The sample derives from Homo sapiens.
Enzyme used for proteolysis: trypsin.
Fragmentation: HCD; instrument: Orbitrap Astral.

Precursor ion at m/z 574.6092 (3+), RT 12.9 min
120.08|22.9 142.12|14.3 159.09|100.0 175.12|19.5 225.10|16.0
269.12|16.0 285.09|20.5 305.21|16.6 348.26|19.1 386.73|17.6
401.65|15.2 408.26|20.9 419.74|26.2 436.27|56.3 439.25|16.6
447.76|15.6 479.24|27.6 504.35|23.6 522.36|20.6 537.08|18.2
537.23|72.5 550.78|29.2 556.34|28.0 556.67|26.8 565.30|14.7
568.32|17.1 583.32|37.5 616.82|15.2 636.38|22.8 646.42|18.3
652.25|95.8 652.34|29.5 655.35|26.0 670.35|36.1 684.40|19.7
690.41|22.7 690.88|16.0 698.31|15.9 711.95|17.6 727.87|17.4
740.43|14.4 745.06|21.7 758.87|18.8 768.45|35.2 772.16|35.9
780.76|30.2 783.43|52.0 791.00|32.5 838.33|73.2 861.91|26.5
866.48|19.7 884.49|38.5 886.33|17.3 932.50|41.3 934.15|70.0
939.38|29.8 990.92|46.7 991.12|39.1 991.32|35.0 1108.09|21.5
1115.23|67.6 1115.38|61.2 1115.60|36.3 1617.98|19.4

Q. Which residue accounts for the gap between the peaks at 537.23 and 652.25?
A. The peaks are 115.02 apart, matching aspartate (D) with residue mass 115.03.

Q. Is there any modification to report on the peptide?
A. Yes, this peptide has a TMTpro tag on the N-terminus and carbamidomethylation on C10.

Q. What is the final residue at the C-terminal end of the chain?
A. R = arginine.

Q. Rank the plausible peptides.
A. [TMTpro]-MFSLTWDMAC[Carbamidomethyl]R
Chance of being right: 99%

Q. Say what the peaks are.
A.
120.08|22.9[imm(F)] 142.12|14.3[unknown] 159.09|100.0[imm(W)] 175.12|19.5[y1] 225.10|16.0[unknown]
269.12|16.0[y4^2+] 285.09|20.5[unknown] 305.21|16.6[cleaved tag] 348.26|19.1[unknown] 386.73|17.6[unknown]
401.65|15.2[unknown] 408.26|20.9[a1] 419.74|26.2[unknown] 436.27|56.3[unknown] 439.25|16.6[unknown]
447.76|15.6[unknown] 479.24|27.6[unknown] 504.35|23.6[unknown] 522.36|20.6[unknown] 537.08|18.2[unknown]
537.23|72.5[y4] 550.78|29.2[unknown] 556.34|28.0[unknown] 556.67|26.8[unknown] 565.30|14.7[unknown]
568.32|17.1[unknown] 583.32|37.5[b2] 616.82|15.2[unknown] 636.38|22.8[unknown] 646.42|18.3[unknown]
652.25|95.8[y5] 652.34|29.5[b3-H2O] 655.35|26.0[unknown] 670.35|36.1[b3] 684.40|19.7[unknown]
690.41|22.7[unknown] 690.88|16.0[unknown] 698.31|15.9[unknown] 711.95|17.6[unknown] 727.87|17.4[unknown]
740.43|14.4[unknown] 745.06|21.7[unknown] 758.87|18.8[unknown] 768.45|35.2[unknown] 772.16|35.9[unknown]
780.76|30.2[unknown] 783.43|52.0[b4] 791.00|32.5[unknown] 838.33|73.2[y6] 861.91|26.5[unknown]
866.48|19.7[b5-H2O] 884.49|38.5[b5] 886.33|17.3[unknown] 932.50|41.3[unknown] 934.15|70.0[unknown]
939.38|29.8[y7] 990.92|46.7[unknown] 991.12|39.1[unknown] 991.32|35.0[unknown] 1108.09|21.5[unknown]
1115.23|67.6[unknown] 1115.38|61.2[unknown] 1115.60|36.3[unknown] 1617.98|19.4[unknown]